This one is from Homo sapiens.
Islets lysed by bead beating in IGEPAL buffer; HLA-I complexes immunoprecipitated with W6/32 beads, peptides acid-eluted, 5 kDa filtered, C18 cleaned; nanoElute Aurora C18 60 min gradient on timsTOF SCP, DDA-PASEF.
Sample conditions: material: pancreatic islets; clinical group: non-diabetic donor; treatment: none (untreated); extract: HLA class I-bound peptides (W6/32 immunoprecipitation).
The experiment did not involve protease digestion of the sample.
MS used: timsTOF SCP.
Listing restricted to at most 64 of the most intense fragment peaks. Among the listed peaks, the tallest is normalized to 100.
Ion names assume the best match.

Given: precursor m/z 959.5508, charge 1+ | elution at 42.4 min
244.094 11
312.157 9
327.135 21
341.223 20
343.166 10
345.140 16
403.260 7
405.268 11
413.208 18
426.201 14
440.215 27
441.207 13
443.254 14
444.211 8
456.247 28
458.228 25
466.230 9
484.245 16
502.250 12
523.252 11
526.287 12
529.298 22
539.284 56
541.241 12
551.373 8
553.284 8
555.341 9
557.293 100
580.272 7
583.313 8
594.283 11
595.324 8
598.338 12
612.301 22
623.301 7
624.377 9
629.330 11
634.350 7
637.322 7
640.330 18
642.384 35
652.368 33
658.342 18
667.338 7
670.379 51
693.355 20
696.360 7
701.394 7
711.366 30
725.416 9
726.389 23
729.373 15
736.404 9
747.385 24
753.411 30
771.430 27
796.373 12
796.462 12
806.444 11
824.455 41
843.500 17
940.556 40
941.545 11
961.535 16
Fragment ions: [(557.293, "b5"), (539.284, "b5-18"), (670.379, "b6"), (824.455, "b8-18"), (642.384, "a6"), (652.368, "b6-18"), (753.411, "b7-18"), (456.247, "b4"), (771.430, "b7"), (458.228, "int. QDTL"), (747.385, "y7"), (529.298, "a5"), (327.135, "int. QDT-18"), (341.223, "b3"), (345.140, "int. QDT"), (729.373, "y7-18"), (941.545, "parent-18"), (343.166, "int. VQD"), (444.211, "int. VQDT"), (403.260, "y4")]
Top hit: IVQDTLTAV (secure)
Theoretical neutral mass: 958.5335 Da
Mass error: +10.4 ppm
Share of listed intensity explained: 50%
Cleavages seen: 6 of 8
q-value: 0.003
Protein match: DNA-directed RNA polymerase II subunit RPB1 (POLR2A, P24928)
Protein's organism: Homo sapiens
Neutral mass: 958.544 Da